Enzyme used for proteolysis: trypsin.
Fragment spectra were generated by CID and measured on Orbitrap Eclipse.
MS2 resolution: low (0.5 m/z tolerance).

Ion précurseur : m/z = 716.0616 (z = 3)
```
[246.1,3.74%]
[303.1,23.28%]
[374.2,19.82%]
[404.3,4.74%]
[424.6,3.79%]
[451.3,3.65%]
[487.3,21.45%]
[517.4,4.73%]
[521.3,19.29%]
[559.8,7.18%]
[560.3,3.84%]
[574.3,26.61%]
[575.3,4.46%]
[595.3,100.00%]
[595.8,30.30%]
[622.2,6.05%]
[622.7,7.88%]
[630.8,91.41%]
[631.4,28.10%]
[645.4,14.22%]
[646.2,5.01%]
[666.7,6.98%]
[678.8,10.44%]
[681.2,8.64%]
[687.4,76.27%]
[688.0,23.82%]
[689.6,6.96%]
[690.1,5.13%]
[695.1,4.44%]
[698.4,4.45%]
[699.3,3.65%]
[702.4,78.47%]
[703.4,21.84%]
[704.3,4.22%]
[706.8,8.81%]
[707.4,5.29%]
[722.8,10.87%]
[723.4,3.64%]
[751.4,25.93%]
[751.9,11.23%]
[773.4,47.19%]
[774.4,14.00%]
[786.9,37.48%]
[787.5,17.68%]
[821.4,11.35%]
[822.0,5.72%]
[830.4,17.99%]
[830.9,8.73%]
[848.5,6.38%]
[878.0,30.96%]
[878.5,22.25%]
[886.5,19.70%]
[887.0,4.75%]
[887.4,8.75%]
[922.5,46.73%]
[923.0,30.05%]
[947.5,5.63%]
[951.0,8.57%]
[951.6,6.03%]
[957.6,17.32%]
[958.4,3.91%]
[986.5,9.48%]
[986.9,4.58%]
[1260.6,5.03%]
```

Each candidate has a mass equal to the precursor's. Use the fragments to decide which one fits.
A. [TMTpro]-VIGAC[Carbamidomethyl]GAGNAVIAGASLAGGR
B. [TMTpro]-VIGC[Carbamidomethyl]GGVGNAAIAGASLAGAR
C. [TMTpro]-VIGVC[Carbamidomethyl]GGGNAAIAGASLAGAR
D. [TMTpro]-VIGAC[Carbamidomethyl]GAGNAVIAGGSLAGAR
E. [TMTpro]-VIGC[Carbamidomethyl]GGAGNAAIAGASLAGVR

[TMTpro]-VIGC[Carbamidomethyl]GGVGNAAIAGASLAGAR, candidate B. In terms of matched b and y ions, the counts are 10 for A, 18 for B, 15 for C, 13 for D and 7 for E.

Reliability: very high
Marked peaks: y2 = 246.1, y3 = 303.1, y4 = 374.2, y5 = 487.3, y6 = 574.3, y7 = 645.4, y8 = 702.4, y9 = 773.4, y10 = 886.5, y11 = 957.6, y17^2+ = 706.8, b1 = 404.3, b2 = 517.4, b6 = 848.5, b7 = 947.5, b10^2+ = 595.3, b11 = 1260.6, b11^2+ = 630.8, b12^2+ = 687.4, b13^2+ = 722.8, b14^2+ = 751.4, b16^2+ = 830.9, b17^2+ = 887.0, b18^2+ = 922.5, b19^2+ = 951.0, b16-18^2+ = 821.4, b17-18^2+ = 878.0, y18^2+ or b15^2+ = 786.9, b20^2+ or b8-18 = 986.5, y6 isotope = 575.3, y7 isotope = 646.2, y8 isotope = 703.4, y9 isotope = 774.4, y11 isotope = 958.4